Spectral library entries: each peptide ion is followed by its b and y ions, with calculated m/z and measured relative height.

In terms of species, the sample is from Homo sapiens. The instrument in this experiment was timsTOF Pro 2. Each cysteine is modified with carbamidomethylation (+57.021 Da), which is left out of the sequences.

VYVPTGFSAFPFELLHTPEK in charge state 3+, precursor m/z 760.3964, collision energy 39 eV
263.139	744	b2
362.207	467	b3
373.208	337	y3
474.256	999	y4
605.827	532	y10++
611.315	714	y5
724.399	445	y6
831.930	420	y14++
837.483	277	y7
903.467	415	b16++
910.965	501	y16++
922.467	281	b9
959.491	597	y17++
1009.025	484	y18++
1113.594	117	y9
1166.588	368	b11
1210.647	290	y10
1428.752	212	y12

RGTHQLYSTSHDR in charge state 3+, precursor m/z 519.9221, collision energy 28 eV
308.146	897	y5++
433.194	759	y7++
452.236	606	b4
553.765	897	y9++
580.295	426	b5
615.284	435	y5
693.379	245	b6
702.317	999	y6
865.380	624	y7
978.464	416	y8
1044.522	717	b9

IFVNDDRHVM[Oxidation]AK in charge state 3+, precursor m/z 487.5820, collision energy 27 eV
218.150	418	y2
436.724	454	y7++
551.259	708	y9++
600.793	468	y10++
601.313	410	y5
622.298	374	b10++
674.327	999	y11++
704.325	487	b6
1101.511	205	y9

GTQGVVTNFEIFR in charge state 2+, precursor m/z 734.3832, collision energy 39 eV
287.135	257	b3
322.187	250	y2
344.156	483	b4
435.271	502	y3
443.225	216	b5
542.293	288	b6
564.314	540	y4
643.341	90	b7
711.382	314	y5
825.425	573	y6
926.473	333	y7
1025.542	999	y8
1033.495	138	b10
1124.610	171	y9
1181.631	776	y10
1293.647	264	b12
1309.690	392	y11

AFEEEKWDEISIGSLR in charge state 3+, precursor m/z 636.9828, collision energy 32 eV
375.235	262	y3
432.257	421	y4
545.341	448	y5
582.746	121	b9++
606.241	401	b5
632.373	159	y6
639.288	433	b10++
745.457	218	y7
845.918	999	y14++
874.499	212	y8
919.452	416	y15++
920.415	442	b7
989.526	430	y9
1035.442	32	b8
1164.484	242	b9
1277.568	239	b10

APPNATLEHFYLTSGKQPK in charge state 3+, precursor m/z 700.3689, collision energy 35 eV
244.166	705	y2
266.150	999	b3
322.690	970	y6++
644.373	729	y6
653.351	441	y11++
745.420	323	y7
774.414	646	y13++
824.938	764	y14++
858.504	458	y8
917.478	699	y16++
928.471	470	b17++
966.005	781	y17++
1014.531	776	y18++
1021.568	546	y9

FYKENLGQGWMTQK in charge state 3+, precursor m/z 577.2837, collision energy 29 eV
376.219	595	y3
398.205	839	b6++
468.224	771	y8++
490.745	718	b8++
507.260	654	y4
519.256	420	b9++
682.320	771	b5
693.339	600	y5
710.356	558	y12++
728.340	999	b12++
750.360	670	y6
791.888	122	y13++
792.369	797	b13++
795.404	600	b6
852.425	632	b7
878.419	298	y7
935.440	643	y8
1037.505	484	b9
1162.567	500	y10

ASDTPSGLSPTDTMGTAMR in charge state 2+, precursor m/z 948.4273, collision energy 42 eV
375.151	711	b4
377.197	823	y3
478.244	767	y4
535.266	584	y5
559.236	809	b6
616.257	802	b7
666.306	697	y6
729.341	999	b8
767.354	654	y7
816.373	760	b9
983.428	703	y9
1080.481	506	y10
1129.501	851	b12
1167.513	647	y11
1280.597	239	y12
1337.619	464	y13
1519.658	563	b16

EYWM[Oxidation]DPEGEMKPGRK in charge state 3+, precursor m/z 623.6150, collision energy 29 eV
293.113	533	b2
457.288	436	y4
516.269	537	y9++
564.795	436	y10++
622.309	999	y11++
626.228	387	b4
695.826	911	y12++
741.255	374	b5
788.866	942	y13++
838.308	577	b6
845.466	172	y7

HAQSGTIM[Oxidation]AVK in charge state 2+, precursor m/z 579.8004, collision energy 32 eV
209.103	934	b2
464.254	739	y4
695.347	558	b7
735.407	545	y7
822.439	999	y8
913.420	513	b9
950.498	753	y9
1021.535	733	y10